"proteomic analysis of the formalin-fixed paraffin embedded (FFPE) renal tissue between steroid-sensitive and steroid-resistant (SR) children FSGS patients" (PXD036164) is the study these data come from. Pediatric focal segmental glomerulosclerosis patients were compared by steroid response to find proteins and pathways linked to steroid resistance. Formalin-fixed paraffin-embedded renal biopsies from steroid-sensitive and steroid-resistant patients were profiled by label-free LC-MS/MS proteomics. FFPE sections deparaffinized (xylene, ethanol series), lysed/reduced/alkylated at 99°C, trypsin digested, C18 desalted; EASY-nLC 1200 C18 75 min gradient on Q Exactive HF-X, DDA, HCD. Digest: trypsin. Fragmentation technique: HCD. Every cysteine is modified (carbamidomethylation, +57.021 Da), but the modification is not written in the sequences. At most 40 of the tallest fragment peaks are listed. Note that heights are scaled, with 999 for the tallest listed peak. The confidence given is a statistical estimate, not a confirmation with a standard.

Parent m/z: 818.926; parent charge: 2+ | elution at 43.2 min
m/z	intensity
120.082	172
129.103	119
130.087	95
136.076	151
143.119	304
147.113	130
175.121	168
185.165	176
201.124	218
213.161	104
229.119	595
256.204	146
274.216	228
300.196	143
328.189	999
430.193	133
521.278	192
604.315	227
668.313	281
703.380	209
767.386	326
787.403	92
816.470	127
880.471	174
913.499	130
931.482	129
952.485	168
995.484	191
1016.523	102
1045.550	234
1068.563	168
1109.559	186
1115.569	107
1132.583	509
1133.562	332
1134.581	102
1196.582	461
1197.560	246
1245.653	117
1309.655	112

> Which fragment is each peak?
147.11 y1
521.28 y4
668.31 y5
767.39 y6
880.47 y7
995.48 y8
1196.58 y10
1309.66 y11
229.12 b2
328.19 b3
129.10 y1-18
130.09 y1-17
604.32 y5-64
703.38 y6-64
816.47 y7-64
1245.65 y11-64
201.12 a2
300.20 a3
185.17 int. VL-28
213.16 int. VL
430.19 int. LSND

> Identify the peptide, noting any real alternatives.
LDVLSNDLVM[Oxidation]NM[Oxidation]LK
Reliability: confident

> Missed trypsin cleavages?
Count: 0.

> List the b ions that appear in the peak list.
b2 and b3.

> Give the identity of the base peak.
m/z 328.189 = b3; the first 3 residues (LDV), charge 1+.